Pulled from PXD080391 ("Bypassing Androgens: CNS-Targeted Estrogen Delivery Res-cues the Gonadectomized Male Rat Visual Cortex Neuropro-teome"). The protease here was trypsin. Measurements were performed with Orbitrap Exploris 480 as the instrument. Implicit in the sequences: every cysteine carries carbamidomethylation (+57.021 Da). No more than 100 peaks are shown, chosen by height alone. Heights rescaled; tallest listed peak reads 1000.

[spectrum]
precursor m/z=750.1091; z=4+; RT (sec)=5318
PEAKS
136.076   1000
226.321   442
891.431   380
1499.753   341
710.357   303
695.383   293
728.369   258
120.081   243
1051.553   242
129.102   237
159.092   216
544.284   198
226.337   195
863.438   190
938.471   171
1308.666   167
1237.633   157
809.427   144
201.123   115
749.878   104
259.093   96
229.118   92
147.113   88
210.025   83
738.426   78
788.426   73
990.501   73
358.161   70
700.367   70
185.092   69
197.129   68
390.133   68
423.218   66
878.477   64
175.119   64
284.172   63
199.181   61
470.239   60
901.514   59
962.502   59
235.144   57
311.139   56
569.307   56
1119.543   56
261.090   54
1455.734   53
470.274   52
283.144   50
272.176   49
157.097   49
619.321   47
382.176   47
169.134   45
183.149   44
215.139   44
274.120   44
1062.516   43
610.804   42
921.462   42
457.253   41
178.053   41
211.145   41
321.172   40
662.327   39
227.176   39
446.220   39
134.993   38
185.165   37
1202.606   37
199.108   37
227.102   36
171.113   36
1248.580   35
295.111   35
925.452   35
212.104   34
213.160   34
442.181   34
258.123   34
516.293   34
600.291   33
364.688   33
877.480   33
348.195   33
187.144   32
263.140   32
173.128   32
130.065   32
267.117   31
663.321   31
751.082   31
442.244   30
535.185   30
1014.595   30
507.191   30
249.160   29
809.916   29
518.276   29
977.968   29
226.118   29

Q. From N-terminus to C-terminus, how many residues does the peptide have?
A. Length: 26 residues.

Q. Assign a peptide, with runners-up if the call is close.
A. SRGGVSPSYVEEMYFAWLENPQSVHK
Assignment confidence: very strong, 99%

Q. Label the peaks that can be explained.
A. 120.081 [imm F] | 129.102 [y1-H2O] | 136.076 [imm Y] | 147.113 [y1] | 157.097 [internal GV] | 159.092 [imm W] | 185.092 [internal SP] | 212.104 [internal NP] | 226.118 [internal PQ] | 235.144 [internal YV-CO] | 258.123 [internal AW] | 259.093 [internal EE] | 261.090 [internal EM] | 263.140 [internal YV] | 267.117 [internal MY-CO] | 283.144 [internal YF-CO] | 284.172 [y2] | 295.111 [internal MY] | 311.139 [internal YF] | 321.172 [b7 2+] | 348.195 [y6 2+] | 364.688 [b8 2+] | 382.176 [internal YFA] | 390.133 [internal EEM] | 442.181 [internal MYF] | 446.220 [b9 2+] | 457.253 [b5] | 470.274 [y4] | 518.276 [internal FAWL] | 544.284 [b6] | 610.804 [y10-NH3 2+] | 619.321 [y10 2+] | 695.383 [y6] | 710.357 [b8-H2O] | 728.369 [b8] | 809.427 [y7] | 863.438 [a9] | 891.431 [b9] | 938.471 [y8] | 962.502 [a10] | 990.501 [b10] | 1051.553 [y9] | 1119.543 [b11] | 1237.633 [y10] | 1248.580 [b12] | 1308.666 [y11] | 1455.734 [y12]
Likely also present: DIEEIIDELRAGK (2+, m/z 750.90): 229.118 [b2] | 358.161 [b3] | 600.291 [b5] | 788.426 [y7] | 901.514 [y8] | 1014.595 [y9]